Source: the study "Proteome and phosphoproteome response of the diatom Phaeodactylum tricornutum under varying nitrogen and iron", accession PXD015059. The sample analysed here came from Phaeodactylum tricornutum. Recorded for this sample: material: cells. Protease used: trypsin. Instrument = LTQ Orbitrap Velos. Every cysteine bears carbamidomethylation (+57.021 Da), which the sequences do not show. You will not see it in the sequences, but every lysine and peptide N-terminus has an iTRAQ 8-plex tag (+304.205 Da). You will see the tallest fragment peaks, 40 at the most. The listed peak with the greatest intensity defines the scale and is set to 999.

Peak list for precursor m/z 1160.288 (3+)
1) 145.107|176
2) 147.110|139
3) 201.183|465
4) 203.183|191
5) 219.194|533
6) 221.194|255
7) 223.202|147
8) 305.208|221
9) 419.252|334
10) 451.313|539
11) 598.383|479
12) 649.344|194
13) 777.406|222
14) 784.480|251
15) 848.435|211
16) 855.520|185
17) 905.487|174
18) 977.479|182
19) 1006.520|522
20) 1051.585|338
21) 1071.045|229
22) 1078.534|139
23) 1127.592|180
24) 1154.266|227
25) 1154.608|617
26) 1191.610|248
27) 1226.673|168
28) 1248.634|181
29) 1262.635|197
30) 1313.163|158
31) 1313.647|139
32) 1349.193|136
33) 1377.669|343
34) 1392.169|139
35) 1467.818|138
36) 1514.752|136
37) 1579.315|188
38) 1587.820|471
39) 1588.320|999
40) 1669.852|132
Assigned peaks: 451.313 = y1 +K; 598.383 = y2 +F; 784.480 = y4 +SV; 855.520 = y5 +A; 1226.673 = y8 +NEQ; 1467.818 = y10 +QL; 1669.852 = y12 +SD; 1051.585 = y13^2 +K; 419.252 = b1 +N; 649.344 = b3 +TE; 777.406 = b4 +Q; 848.435 = b5 +A; 977.479 = b6 +E; 1078.534 = b7 +T; 1191.610 = b8 +L; 1262.635 = b9 +A; 1377.669 = b10 +D; 905.487 = b11^2 +K; 1006.520 = b13^2 +SD; 1248.634 = b17^2; 1514.752 = b22^2; 1154.266 = prec-H2O^3; 1154.608 = prec-NH3^3
Top candidate: NTEQAETLADKSDQLNEQASVFK
Match confidence: high, 99%
Other contenders: none
PTMs: only the fixed ones
Calculated monoisotopic mass: 3477.8355 Da
Bond coverage: 17 of 22
Protein: V-SNARE coiled-coil homology domain-containing protein (PTTT1_LOCUS37370, A0A8J9X618)
Species: Phaeodactylum tricornutum
Order taken from the database: T2-E3, S12-D13, Q14-L15, N16-E17, S20-V21